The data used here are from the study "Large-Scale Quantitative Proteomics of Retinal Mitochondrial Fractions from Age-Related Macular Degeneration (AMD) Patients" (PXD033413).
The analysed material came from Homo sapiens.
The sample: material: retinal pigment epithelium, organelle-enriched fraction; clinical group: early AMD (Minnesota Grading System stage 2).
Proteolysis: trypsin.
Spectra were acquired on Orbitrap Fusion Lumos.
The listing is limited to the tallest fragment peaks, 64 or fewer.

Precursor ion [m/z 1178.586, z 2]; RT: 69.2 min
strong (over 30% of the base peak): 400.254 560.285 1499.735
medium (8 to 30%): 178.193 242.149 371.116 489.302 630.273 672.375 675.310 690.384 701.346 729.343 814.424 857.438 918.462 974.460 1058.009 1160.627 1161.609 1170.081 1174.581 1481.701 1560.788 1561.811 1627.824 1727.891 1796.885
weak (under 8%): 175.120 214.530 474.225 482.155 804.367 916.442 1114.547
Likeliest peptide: LQGDSEVKPEVSLGLEDC(+57.02)PGVK [fairly high, 90%]
Elemental formula: C100H166N26O37S
Monoisotopic mass: 2355.1628 Da
Matched intensity: 64%
Cleavages seen: 10 of 21
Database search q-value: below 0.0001
Protein: Armadillo repeat-containing X-linked protein 1 (ARMCX1, Q9P291)
Residues whose order the peaks leave open: L1-Q2, G3-E6, P9-V11, S12-L13, G14-L15, P19-K22
Assigned peaks: 242.149 = b2, 400.254 = y4, 560.285 = y5, 630.273 = b6, 675.310 = y6, 701.346 = a7, 729.343 = b7, 804.367 = y7, 814.424 = y15²⁺, 857.438 = b8, 974.460 = y9, 1058.009 = y20²⁺, 1170.081 = precursor-NH3²⁺, 1174.581 = y11, 1499.735 = y14, 1627.824 = y15, 1796.885 = b17